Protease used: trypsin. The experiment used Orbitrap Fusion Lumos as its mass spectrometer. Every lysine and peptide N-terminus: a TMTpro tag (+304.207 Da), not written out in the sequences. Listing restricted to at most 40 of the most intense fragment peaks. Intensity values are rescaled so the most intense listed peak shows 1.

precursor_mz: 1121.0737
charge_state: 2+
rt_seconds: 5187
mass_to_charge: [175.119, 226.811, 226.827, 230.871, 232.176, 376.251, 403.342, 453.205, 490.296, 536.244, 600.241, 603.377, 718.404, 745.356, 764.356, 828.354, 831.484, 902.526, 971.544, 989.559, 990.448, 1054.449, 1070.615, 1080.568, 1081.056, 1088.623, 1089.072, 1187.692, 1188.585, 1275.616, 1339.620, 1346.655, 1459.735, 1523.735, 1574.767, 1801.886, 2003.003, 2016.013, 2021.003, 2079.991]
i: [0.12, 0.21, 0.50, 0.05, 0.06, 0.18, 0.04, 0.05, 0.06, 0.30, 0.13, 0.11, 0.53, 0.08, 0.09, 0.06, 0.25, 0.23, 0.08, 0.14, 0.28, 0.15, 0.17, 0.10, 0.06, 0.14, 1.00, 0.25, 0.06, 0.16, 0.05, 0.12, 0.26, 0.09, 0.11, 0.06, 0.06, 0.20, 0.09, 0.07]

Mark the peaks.
175.119  y1
453.205  y3
600.241  y4
828.354  y6
1054.449  y8
1339.620  y11
1523.735  y13
376.251  b1
490.296  b2
603.377  b3
718.404  b4
831.484  b5
902.526  b6
989.559  b7
1088.623  b8
1187.692  b9
536.244  y4-CH4SO
764.356  y6-CH4SO
990.448  y8-CH4SO
1188.585  y10-CH4SO
1275.616  y11-CH4SO
1346.655  y12-CH4SO
1459.735  y13-CH4SO
1574.767  y14-CH4SO
1801.886  y16-CH4SO
971.544  b7-H2O
1070.615  b8-H2O
1089.072  parent-CH4SO++

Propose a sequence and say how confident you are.
ANLDLASVVPELDM[Oxidation]YDR
Posterior probability: 0.99